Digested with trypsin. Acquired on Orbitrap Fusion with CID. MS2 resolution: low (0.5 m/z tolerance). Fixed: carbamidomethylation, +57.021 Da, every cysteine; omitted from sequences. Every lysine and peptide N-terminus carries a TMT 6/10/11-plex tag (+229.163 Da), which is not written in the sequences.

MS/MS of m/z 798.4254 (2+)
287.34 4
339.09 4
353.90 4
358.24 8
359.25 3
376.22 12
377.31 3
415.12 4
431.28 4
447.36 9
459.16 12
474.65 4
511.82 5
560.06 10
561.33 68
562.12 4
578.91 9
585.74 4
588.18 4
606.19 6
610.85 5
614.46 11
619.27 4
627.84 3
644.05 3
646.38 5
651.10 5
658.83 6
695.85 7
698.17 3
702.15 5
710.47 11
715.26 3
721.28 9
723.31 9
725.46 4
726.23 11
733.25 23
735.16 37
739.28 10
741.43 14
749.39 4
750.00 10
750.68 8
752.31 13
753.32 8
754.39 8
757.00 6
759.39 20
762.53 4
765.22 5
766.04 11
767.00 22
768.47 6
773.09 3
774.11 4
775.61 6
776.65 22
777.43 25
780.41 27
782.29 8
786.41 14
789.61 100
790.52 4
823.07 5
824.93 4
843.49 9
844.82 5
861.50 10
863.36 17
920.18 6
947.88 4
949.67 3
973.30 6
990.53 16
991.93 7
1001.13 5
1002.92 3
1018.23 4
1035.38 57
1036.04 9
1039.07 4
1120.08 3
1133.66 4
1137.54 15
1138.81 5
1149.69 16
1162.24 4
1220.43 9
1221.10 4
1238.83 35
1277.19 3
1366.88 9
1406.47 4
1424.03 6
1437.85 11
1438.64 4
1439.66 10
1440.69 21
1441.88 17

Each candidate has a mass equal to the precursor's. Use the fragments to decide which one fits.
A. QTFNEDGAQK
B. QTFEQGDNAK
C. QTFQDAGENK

It is B, QTFEQGDNAK.

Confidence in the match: 99%
Fragment assignments:
y1	376.22
y1+i	377.31
y2	447.36
b2	459.16
y3	561.33
b3-18	588.18
b3	606.19
y5-18	715.26
y5	733.25
b4	735.16
precursor-18^2	789.61
y6-18	843.49
y6	861.50
b5	863.36
y7	990.53
b7	1035.38
y8	1137.54
b8	1149.69
b9	1220.43
y9	1238.83